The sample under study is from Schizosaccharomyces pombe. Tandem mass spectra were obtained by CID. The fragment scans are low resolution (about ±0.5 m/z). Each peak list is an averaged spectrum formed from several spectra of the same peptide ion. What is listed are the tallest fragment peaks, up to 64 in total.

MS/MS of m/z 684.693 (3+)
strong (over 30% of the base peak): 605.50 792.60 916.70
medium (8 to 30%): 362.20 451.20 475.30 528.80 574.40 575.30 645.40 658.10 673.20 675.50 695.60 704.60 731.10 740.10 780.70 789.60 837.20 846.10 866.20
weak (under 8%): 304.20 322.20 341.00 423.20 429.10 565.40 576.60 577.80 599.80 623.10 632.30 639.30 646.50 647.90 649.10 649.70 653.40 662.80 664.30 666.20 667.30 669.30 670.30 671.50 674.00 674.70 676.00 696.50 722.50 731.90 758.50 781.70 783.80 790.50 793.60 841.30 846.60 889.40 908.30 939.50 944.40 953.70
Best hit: GYTFPEIDKENLAVLSQK
Certainty: 99%
Share of listed intensity explained: 60%
Bonds covered: 9 of 17
Protein match: Probable ADP-ribosylation factor-binding protein C25H2.16c (SPBC25H2.16c, P87157)
Protein positions: 147-164
Taxon: Schizosaccharomyces pombe
Order not shown by the fragments: G1-Y2, P5-D8, K9-N11, S16-K18
Peak annotations:
- b3, 322.20
- y3, 362.20
- b4-18, 451.20
- y4, 475.30
- y14(3+), 528.80
- y10(2+), 565.40
- y5, 574.40
- y16-18(3+), 605.50
- y6, 645.40
- y6 13C, 646.50
- b11(2+), 647.90
- b12(2+), 704.60
- b13-18(2+), 731.10
- b13(2+), 740.10
- y7, 758.50
- b14(2+), 789.60
- y14(2+), 792.60
- b15(2+), 846.10
- y15(2+), 866.20
- y16(2+), 916.70